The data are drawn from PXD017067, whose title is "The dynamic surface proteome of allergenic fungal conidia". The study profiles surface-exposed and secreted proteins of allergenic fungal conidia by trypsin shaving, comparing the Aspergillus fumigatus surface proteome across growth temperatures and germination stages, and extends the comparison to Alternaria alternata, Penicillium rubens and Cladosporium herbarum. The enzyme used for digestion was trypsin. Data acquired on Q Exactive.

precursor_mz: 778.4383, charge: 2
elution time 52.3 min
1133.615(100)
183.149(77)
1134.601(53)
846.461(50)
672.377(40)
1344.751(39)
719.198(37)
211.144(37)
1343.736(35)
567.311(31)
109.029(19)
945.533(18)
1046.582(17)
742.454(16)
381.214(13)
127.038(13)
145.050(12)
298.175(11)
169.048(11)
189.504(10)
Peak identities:
| m/z | ion |
|---|---|
| 846.46 | y7 |
| 945.53 | y8 +V |
| 1046.58 | y9 +T |
| 1133.62 | y10 +S |
| 567.31 | y10 2+ |
| 1343.74 | y12 +PI |
| 672.38 | y12 2+ |
| 183.15 | int(PI-CO) |
| 211.14 | int(PI) |
| 298.18 | int(PIS) |
Best match: [Acetyl]-AVPISTVAETKELR, 90%
Elemental formula: C68H118N18O23; Error: +0.2 ppm; Matched intensity: 65%; Cleavages seen: 5 of 13; Stretches of unproven order: A1-V2, P3-I4, A8-R14